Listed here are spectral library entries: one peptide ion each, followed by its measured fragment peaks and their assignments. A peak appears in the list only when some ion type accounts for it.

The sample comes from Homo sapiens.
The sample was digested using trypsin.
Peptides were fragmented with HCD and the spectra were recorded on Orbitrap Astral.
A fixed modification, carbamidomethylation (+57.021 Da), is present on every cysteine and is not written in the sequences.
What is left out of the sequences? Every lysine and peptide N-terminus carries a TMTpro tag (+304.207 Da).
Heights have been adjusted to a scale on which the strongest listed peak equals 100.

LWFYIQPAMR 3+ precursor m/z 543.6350
1. [112.087,9.8] imm R-NH3
2. [120.080,15.8] imm F
3. [136.075,92.3] imm Y
4. [158.091,18.9] y1-NH3
5. [159.091,15.2] imm W
6. [175.118,9.6] y1
7. [289.135,13.9] y2-NH3
8. [418.297,64.4] b1
9. [474.246,23.7] y4
10. [585.284,27.4] y5-NH3
11. [715.391,15.1] y6
12. [751.440,100.0] b3
13. [914.513,36.3] b4
Estimated confidence: 98%

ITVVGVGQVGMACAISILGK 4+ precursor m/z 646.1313
1. [359.172,10.9] int. VGMA
2. [418.303,11.6] b1
3. [451.323,31.2] y1
4. [501.335,15.2] b2-H2O
5. [508.339,100.0] y2
6. [519.348,14.1] b2
7. [583.345,16.9] y8(2+)
8. [603.419,7.7] y3-H2O
9. [618.413,28.7] b3
10. [621.427,40.2] y3
11. [717.481,35.7] b4
12. [774.504,48.2] b5
13. [930.599,9.5] b7
Estimated confidence: 99%